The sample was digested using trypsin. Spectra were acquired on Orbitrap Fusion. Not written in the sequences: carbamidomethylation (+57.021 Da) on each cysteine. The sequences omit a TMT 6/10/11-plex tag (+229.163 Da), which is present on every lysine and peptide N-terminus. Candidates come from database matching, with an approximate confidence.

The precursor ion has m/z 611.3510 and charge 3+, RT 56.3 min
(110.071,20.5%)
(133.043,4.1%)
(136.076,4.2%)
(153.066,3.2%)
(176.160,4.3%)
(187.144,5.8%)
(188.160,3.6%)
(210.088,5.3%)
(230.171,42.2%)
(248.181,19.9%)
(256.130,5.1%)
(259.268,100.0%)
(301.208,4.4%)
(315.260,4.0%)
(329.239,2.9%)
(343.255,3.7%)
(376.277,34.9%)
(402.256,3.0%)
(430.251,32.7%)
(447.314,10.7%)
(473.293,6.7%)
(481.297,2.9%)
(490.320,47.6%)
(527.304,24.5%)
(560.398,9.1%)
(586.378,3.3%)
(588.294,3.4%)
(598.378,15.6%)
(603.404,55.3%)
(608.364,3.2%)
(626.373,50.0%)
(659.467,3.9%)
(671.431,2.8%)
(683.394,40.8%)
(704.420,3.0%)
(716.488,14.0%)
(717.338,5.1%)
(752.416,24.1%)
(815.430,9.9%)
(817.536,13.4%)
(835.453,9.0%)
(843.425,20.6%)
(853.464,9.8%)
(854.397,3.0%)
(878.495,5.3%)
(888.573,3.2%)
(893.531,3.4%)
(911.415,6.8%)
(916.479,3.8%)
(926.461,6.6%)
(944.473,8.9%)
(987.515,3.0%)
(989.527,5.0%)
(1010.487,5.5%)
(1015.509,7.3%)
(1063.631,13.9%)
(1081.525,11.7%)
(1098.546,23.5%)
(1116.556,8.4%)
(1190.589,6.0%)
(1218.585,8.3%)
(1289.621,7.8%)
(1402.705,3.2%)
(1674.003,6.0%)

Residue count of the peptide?
13 residues.

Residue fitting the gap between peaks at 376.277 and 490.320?
The gap is 114.043, which matches asparagine (N), residue mass 114.043.

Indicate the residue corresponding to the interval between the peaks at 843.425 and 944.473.
Gap: 101.048 | Match: threonine (T) | Residue mass: 101.048

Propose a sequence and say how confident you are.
{"AEPVGCTATILNK": "confident"}

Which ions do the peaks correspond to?
376.277 -> y_1+; 490.320 -> y_2+; 603.404 -> y_3+; 716.488 -> y_4+; 817.536 -> y_5+; 888.573 -> y_6+; 301.208 -> b_1+; 430.251 -> b_2+; 527.304 -> b_3+; 626.373 -> b_4+; 683.394 -> b_5+; 843.425 -> b_6+; 944.473 -> b_7+; 1015.509 -> b_8+; 1116.556 -> b_9+; 473.293 -> y_2-NH3+; 586.378 -> y_3-NH3+; 608.364 -> b_4-H2O+; 926.461 -> b_7-H2O+; 1098.546 -> b_9-H2O+; 402.256 -> a_2+; 598.378 -> a_4+; 815.430 -> a_6+; 916.479 -> a_7+; 987.515 -> a_8+; 133.043 -> imm. C(cam); 230.171 -> tag ion

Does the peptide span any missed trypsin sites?
No, none.

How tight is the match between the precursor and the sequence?
Error in ppm: +1.8 (calculated m/z 611.3499).

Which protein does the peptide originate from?
Manganese-dependent inorganic pyrophosphatase (ppaC, P37487), residues 113 to 125.